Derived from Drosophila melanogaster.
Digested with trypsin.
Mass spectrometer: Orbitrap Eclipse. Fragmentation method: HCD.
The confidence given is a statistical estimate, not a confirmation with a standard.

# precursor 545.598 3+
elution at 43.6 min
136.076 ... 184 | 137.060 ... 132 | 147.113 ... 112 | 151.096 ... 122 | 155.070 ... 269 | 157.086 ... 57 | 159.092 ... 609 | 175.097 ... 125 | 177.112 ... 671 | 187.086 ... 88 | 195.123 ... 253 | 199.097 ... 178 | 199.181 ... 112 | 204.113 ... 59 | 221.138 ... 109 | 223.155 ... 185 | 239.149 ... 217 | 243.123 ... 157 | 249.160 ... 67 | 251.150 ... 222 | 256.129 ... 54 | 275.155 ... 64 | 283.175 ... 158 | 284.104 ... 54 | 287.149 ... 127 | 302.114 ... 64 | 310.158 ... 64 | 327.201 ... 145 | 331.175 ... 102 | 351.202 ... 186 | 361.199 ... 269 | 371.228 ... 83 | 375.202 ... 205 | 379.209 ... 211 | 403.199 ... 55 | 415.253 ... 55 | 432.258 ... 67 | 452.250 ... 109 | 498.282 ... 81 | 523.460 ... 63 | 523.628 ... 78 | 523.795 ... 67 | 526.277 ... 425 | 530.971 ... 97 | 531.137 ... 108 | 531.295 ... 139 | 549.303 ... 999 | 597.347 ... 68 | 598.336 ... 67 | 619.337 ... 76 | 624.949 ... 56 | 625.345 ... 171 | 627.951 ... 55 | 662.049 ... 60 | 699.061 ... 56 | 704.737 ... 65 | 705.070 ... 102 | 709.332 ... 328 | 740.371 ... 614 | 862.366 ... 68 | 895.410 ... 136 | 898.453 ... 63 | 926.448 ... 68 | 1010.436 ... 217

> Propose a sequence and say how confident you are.
#1 HIQFVDWC[Carbamidomethyl]PTGFK - almost certain

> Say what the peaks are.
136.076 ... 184 unassigned | 137.060 ... 132 unassigned | 147.113 ... 112 y1 | 151.096 ... 122 unassigned | 155.070 ... 269 unassigned | 157.086 ... 57 unassigned | 159.092 ... 609 immonium W | 175.097 ... 125 unassigned | 177.112 ... 671 unassigned | 187.086 ... 88 unassigned | 195.123 ... 253 unassigned | 199.097 ... 178 unassigned | 199.181 ... 112 unassigned | 204.113 ... 59 unassigned | 221.138 ... 109 unassigned | 223.155 ... 185 a2 | 239.149 ... 217 unassigned | 243.123 ... 157 unassigned | 249.160 ... 67 unassigned | 251.150 ... 222 b2 | 256.129 ... 54 internal PTG | 275.155 ... 64 y5^2+ | 283.175 ... 158 unassigned | 284.104 ... 54 unassigned | 287.149 ... 127 unassigned | 302.114 ... 64 internal DW | 310.158 ... 64 unassigned | 327.201 ... 145 unassigned | 331.175 ... 102 unassigned | 351.202 ... 186 y3 | 361.199 ... 269 b3-18 | 371.228 ... 83 unassigned | 375.202 ... 205 internal QFV | 379.209 ... 211 b3 | 403.199 ... 55 internal PTGF | 415.253 ... 55 unassigned | 432.258 ... 67 unassigned | 452.250 ... 109 y4 | 498.282 ... 81 a4 | 523.460 ... 63 unassigned | 523.628 ... 78 unassigned | 523.795 ... 67 unassigned | 526.277 ... 425 b4 | 530.971 ... 97 unassigned | 531.137 ... 108 unassigned | 531.295 ... 139 y5-18 | 549.303 ... 999 y5 | 597.347 ... 68 a5 | 598.336 ... 67 unassigned | 619.337 ... 76 unassigned | 624.949 ... 56 unassigned | 625.345 ... 171 b5 | 627.951 ... 55 unassigned | 662.049 ... 60 unassigned | 699.061 ... 56 unassigned | 704.737 ... 65 unassigned | 705.070 ... 102 unassigned | 709.332 ... 328 y6 | 740.371 ... 614 b6 | 862.366 ... 68 unassigned | 895.410 ... 136 y7 | 898.453 ... 63 a7 | 926.448 ... 68 b7 | 1010.436 ... 217 y8

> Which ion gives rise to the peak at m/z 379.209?
It is b3 at m/z 379.209: the first 3 residues (HIQ), charge 1+.